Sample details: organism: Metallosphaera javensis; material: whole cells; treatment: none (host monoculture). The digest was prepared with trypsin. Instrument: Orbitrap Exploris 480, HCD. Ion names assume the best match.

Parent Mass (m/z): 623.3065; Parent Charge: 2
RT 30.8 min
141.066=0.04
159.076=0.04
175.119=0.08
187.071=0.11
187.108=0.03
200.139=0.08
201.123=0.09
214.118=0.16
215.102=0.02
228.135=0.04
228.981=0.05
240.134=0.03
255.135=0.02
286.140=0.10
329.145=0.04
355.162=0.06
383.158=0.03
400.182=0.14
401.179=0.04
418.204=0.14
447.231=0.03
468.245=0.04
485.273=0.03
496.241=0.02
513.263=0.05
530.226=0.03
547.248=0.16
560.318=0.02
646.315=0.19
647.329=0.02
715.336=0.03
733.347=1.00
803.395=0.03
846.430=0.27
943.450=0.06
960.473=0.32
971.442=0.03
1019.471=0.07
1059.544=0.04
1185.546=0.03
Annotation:
159.076 → a2
175.119 → y1
187.071 → b2
187.108 → internal SV
200.139 → internal NI-CO
201.123 → internal IS
214.118 → internal VN
215.102 → internal DV
228.135 → internal NI
286.140 → b3
329.145 → internal DVN
383.158 → b4-NH3
400.182 → b4
401.179 → y4-NH3
418.204 → y4
485.273 → a5
496.241 → b5-NH3
513.263 → b5
547.248 → y5
646.315 → y6
715.336 → y7-H2O
733.347 → y7
846.430 → y8
943.450 → y9-NH3
960.473 → y9
1059.544 → y10
Assignment: ADVNISVEGGER, 99%
Modifications: none
Formula: C50H84N16O21
Share of listed intensity explained: 87%
Bonds covered: 8 of 11
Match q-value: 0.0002
Order not shown by the fragments: A1-D2, G9-E11